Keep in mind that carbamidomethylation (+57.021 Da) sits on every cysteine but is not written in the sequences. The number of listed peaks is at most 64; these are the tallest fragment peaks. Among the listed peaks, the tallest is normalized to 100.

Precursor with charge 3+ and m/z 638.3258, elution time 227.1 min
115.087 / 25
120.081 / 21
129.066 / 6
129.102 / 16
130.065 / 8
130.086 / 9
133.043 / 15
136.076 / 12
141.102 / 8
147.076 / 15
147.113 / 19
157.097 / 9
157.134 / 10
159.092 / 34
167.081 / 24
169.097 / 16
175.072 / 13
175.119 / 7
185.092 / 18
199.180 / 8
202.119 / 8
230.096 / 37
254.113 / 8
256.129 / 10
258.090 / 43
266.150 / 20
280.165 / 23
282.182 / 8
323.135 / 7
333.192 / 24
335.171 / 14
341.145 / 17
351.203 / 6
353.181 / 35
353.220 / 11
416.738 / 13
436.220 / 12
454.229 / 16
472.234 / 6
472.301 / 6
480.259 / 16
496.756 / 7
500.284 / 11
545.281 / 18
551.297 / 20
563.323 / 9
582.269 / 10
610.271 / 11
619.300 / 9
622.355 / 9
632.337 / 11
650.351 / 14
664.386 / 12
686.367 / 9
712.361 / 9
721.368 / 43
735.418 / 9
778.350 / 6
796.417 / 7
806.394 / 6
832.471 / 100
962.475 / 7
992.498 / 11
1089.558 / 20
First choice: SSPSLPPASPCPALAFWK (near certain)
Formula: C89H133N21O24S
Precursor error: +0.1 ppm
Intensity explained: 75%
Protein: Protein MENT (MENT, Q9BUN1)
Location: 296-313
Precursor neutral mass: 1911.956 Da
Stretches of unproven order: P3-L5, P6-S9
Fragment matches: [(147.113, "y1"), (333.192, "y2"), (480.259, "y3"), (551.297, "y4"), (664.386, "y5"), (735.418, "y6"), (832.471, "y7"), (416.738, "y7^2"), (992.498, "y8"), (496.756, "y8^2"), (1089.558, "y9"), (545.281, "y9^2"), (721.368, "y13^2"), (175.072, "b2"), (472.234, "b5"), (129.102, "y1-H2O"), (130.086, "y1-NH3"), (712.361, "y13-H2O^2"), (254.113, "b3-H2O"), (341.145, "b4-H2O"), (454.229, "b5-H2O"), (806.394, "b9-H2O"), (147.076, "a2"), (141.102, "PA-CO internal"), (157.097, "SP-CO internal"), (167.081, "SP-H2O internal"), (169.097, "PA internal"), (185.092, "SP internal"), (230.096, "PC-CO internal"), (256.129, "PAS internal"), (258.090, "PC internal"), (266.150, "PPA internal"), (282.182, "PAL internal"), (353.181, "PPAS internal"), (353.220, "PALA internal"), (500.284, "PALAF internal"), (686.367, "PALAFW internal"), (120.081, "immonium F"), (133.043, "immonium C(cam)"), (159.092, "immonium W")]

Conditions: Sample species: Homo sapiens. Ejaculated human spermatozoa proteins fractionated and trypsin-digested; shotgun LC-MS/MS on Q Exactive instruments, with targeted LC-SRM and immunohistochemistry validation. The sample: material: ejaculated spermatozoa. Protein digestion was performed with trypsin. Acquired with HCD fragmentation.